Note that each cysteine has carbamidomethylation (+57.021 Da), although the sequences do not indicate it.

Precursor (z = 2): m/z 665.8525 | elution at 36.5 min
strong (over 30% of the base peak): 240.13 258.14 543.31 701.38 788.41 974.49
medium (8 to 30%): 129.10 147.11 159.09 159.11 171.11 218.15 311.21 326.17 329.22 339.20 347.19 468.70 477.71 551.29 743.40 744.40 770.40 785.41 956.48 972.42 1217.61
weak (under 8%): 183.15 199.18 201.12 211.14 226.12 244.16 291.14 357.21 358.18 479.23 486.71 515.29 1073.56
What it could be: {"LGSVWSGTPVEAK": "very strong, 99%"}
Molecular formula: C60H95N15O19
Intensity explained: 73%
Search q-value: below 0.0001
Source protein: TRansport of membrane to Cell Surface (trcs-2, Q22047)
Protein's organism: Caenorhabditis elegans
Stretches of unproven order: G7-T8, P9-V10
Identified fragments: y1-H2O+ = 129.10 | y1+ = 147.11 | imm. W = 159.09 | b2+ = 171.11 | y2-NH3+ = 201.12 | y2+ = 218.15 | b3-H2O+ = 240.13 | b3+ = 258.14 | int PVE = 326.17 | a4+ = 329.22 | b4-H2O+ = 339.20 | y3+ = 347.19 | b4+ = 357.21 | y9-NH3++ = 479.23 | y5+ = 543.31 | y7+ = 701.38 | y8-H2O+ = 770.40 | y8+ = 788.41 | y9-H2O+ = 956.48 | y9+ = 974.49 | y10+ = 1073.56 | y12+ = 1217.61

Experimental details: This one is from Caenorhabditis elegans. Experimental condition: material: embryos; treatment: heat stress (26 °C); extract: GFP-Trap immunoprecipitation. The sample was digested using trypsin. The spectra come from Orbitrap Exploris 480, and fragmentation was by HCD.